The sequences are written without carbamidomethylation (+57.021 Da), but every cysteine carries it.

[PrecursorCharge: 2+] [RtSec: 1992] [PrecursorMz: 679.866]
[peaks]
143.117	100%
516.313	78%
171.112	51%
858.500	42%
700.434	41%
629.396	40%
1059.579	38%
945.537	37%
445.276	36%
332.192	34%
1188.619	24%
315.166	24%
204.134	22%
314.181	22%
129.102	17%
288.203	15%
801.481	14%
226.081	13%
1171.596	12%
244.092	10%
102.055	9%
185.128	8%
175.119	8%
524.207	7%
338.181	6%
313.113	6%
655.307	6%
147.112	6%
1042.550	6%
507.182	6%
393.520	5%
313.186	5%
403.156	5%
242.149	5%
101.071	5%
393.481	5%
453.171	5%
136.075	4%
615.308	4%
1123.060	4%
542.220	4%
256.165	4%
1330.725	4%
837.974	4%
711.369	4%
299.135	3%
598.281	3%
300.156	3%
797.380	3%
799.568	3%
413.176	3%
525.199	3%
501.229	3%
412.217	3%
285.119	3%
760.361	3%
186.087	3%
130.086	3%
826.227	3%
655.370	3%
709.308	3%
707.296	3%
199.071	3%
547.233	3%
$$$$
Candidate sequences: {"AVENSGTAIAIQGK": 0.99}
Mods: none
Elemental formula: C57H99N17O21
Calculated monoisotopic mass: 1357.7201 Da
Explained intensity: 83%
Bonds covered: 12 of 13
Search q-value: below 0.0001
Protein match: Proteasome subunit alpha type-3 (G4VHX9)
What each peak is: 101.071: imm(Q), 102.055: imm(E), 129.102: y1-H2O, 130.086: y1-NH3, 143.117: a2, 147.112: y1, 171.112: b2, 185.128: AI internal, 186.087: QG internal, 204.134: y2, 226.081: EN-H2O internal, 242.149: IQ internal, 244.092: EN internal, 256.165: AIA internal, 300.156: b3, 313.186: AIQ internal, 314.181: y3-H2O, 315.166: y3-NH3, 332.192: y3, 445.276: y4, 501.229: b5, 516.313: y5, 629.396: y6, 700.434: y7, 801.481: y8, 858.500: y9, 945.537: y10, 1042.550: y11-NH3, 1059.579: y11, 1171.596: y12-NH3, 1188.619: y12

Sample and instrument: This sample is of Schistosoma mansoni origin. Recorded for this sample: material: esophageal fragment of adult worm; time: adult, 45 days after mouse infection. Proteolytic enzyme: trypsin. Note that the instrument was Q Exactive HF.